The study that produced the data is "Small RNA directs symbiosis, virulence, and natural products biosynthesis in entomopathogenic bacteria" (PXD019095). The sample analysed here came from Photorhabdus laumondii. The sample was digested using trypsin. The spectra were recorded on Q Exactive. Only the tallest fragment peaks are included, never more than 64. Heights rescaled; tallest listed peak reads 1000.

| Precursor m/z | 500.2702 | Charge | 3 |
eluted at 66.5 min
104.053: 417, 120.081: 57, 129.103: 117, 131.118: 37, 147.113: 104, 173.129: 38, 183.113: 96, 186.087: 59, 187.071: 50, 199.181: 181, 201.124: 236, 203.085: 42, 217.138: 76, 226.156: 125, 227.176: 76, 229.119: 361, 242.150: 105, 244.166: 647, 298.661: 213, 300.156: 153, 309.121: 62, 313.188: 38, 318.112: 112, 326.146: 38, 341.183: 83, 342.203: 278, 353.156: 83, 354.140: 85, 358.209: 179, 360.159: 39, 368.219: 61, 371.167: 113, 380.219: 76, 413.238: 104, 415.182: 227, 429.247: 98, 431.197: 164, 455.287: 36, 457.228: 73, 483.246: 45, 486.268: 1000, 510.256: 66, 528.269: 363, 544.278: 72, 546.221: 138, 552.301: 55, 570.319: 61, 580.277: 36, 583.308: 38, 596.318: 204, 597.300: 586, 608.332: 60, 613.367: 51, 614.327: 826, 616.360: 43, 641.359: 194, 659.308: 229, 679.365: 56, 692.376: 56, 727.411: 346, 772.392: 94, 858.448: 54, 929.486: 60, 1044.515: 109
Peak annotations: y1 +K at 147.113, y2 +P at 244.166, y3 +N at 358.209, y4 +A at 429.247, y5 +G at 486.268, y6 +Q at 614.327, y7 +I at 727.411, y8 +M at 858.448, y9 +A at 929.486, y10 +D at 1044.515, b2 +LD at 229.119, b3 +L at 342.203, b4 +I at 455.287, b5 +D at 570.319, b7 +AM at 772.392, y1-H2O at 129.103, y2-H2O at 226.156, y3-NH3 at 341.183, y6-NH3 at 597.300, b5-H2O at 552.301, a2 at 201.124, QG internal at 186.087, DA internal at 187.071, LI-CO internal at 199.181, AM internal at 203.085, LI internal at 227.176, IQ internal at 242.150, IDA internal at 300.156, DAM internal at 318.112, QGAN internal at 371.167, LIDA internal at 413.238, IDAM internal at 431.197, DLID internal at 457.228, M immonium at 104.053
Best candidate: LDLIDAMIQGANPK
How sure: near certain, 99%
PTMs: none
Elemental formula: C65H111N17O21S
Error: +1.8 ppm
Species: Photorhabdus laumondii
Order not fixed by the main ion series: L1-D2